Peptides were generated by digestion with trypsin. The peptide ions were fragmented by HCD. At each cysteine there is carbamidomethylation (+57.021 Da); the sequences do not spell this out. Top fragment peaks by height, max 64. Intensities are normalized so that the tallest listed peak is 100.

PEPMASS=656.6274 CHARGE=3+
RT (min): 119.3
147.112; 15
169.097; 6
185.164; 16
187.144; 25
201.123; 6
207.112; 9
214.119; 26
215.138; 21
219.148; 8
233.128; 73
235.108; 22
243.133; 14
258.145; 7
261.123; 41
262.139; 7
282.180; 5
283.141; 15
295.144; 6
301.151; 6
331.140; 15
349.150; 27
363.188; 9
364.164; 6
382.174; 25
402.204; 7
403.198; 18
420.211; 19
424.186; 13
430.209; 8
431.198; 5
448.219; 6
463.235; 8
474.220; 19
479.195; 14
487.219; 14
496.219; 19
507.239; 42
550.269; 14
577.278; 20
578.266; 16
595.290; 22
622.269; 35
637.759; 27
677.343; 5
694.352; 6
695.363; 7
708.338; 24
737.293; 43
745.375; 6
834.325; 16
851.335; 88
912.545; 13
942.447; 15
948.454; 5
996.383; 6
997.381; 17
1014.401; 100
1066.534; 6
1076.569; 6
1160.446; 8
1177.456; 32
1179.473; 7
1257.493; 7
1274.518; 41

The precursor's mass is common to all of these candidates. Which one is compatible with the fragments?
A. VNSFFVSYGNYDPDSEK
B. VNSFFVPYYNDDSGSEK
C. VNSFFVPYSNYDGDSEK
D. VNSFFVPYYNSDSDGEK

The answer is B. How many b and y ions does each candidate match? 9 for A, 16 for B, 11 for C and 12 for D.

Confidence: secure
Peaks accounted for:
* 1014.401 = y9
* 851.335 = y8
* 233.128 = internal PY-CO
* 737.293 = y7
* 507.239 = y5
* 261.123 = internal PY
* 1274.518 = y11
* 622.269 = y6
* 1177.456 = y10
* 637.759 = y11(2+)
* 349.150 = internal NSF
* 214.119 = b2
* 382.174 = internal SFF
* 235.108 = internal SF
* 595.290 = b5
* 577.278 = b5-H2O
* 420.211 = y4
* 496.219 = internal NSFF
* 997.381 = y9-NH3
* 834.325 = y8-NH3
* 578.266 = b5-NH3
* 147.112 = y1
* 283.141 = b3-H2O
* 331.140 = internal NSF-H2O
* 424.186 = internal PYY
* 363.188 = y3
* 207.112 = internal SF-CO
* 430.209 = b4-H2O
* 1160.446 = y10-NH3
* 1257.493 = y11-NH3
* 258.145 = y2-H2O
* 402.204 = y4-H2O
* 694.352 = b6
* 996.383 = y9-H2O
* 295.144 = internal FF
* 364.164 = internal SFF-H2O
* 301.151 = b3
* 448.219 = b4
* 431.198 = b4-NH3